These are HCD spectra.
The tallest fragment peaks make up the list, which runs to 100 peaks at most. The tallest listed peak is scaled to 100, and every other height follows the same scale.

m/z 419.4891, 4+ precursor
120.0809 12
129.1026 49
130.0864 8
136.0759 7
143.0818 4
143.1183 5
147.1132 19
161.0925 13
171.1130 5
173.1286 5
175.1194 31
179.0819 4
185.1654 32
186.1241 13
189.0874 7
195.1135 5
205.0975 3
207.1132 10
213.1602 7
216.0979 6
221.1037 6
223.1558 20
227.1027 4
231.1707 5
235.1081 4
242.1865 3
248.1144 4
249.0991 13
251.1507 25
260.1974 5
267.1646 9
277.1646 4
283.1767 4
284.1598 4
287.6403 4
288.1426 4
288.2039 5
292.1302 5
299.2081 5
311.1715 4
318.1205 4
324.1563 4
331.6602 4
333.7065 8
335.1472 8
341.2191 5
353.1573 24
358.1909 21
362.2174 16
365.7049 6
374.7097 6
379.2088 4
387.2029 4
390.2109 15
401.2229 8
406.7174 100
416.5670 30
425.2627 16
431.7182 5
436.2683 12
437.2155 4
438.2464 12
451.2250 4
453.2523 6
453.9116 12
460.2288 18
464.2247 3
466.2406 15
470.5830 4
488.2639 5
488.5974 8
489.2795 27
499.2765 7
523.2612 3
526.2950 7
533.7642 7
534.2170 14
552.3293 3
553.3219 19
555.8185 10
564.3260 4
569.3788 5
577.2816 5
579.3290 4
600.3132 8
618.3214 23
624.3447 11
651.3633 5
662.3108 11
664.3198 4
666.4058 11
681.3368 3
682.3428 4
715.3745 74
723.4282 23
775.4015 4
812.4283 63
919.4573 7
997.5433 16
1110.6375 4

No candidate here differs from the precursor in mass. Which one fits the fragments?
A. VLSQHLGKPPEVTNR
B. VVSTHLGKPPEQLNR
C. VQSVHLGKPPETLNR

The answer is VLSQHLGKPPEVTNR, option A. Matched ions (b and y): 16 for A, 1 for B and 1 for C.

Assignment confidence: 99%
Identified fragments: y1 175.1194 | y3 390.2109 | y4 489.2795 | y5 618.3214 | y6 715.3745 | y6²⁺ 358.1909 | y7 812.4283 | y7²⁺ 406.7174 | y9 997.5433 | y9²⁺ 499.2765 | y10 1110.6375 | y10²⁺ 555.8185 | y11²⁺ 624.3447 | y11³⁺ 416.5670 | y13³⁺ 488.2639 | b2 213.1602 | y5-H2O 600.3132 | a2 185.1654 | internal LG-CO 143.1183 | internal LG 171.1130 | internal GK 186.1241 | internal PP 195.1135 | internal SQ 216.0979 | internal HL-CO 223.1558 | internal PE 227.1027 | internal HL 251.1507 | internal GKP 283.1767 | internal LGK 299.2081 | internal PPE 324.1563 | internal SQH-H2O 335.1472 | internal SQH 353.1573 | internal QHL 379.2088 | internal HLGK 436.2683 | internal LSQH 466.2406 | y13³⁺ iso1 488.5974